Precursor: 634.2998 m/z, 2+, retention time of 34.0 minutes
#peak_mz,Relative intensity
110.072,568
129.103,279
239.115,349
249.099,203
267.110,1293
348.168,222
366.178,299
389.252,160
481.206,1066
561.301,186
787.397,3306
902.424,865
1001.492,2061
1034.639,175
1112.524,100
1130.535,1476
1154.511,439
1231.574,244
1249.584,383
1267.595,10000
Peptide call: HEVDPEGDRTI - 0.99
Calculated monoisotopic mass: 1266.5840 Da; Share of listed intensity explained: 94%; Cleavages seen: 6 of 10; Stretches of unproven order: P5-E6, G7-D8, R9-I11
Peak assignments: 110.072: H immonium, 239.115: a2, 249.099: b2-H2O, 267.110: b2, 348.168: b3-H2O, 366.178: b3, 389.252: y3, 481.206: b4, 561.301: y5, 787.397: y7, 902.424: y8, 1001.492: y9, 1112.524: y10-H2O, 1130.535: y10, 1267.595: p

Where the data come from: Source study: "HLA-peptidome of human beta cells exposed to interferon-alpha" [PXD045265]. Derived from Homo sapiens. Conditions of this sample: strain: ECN90 beta-cell line; material: pancreatic beta cells; treatment: interferon-alpha; fraction: even HPLC fractions pool. The peptides were not produced by a protease digestion step. The spectra were recorded on Q Exactive HF.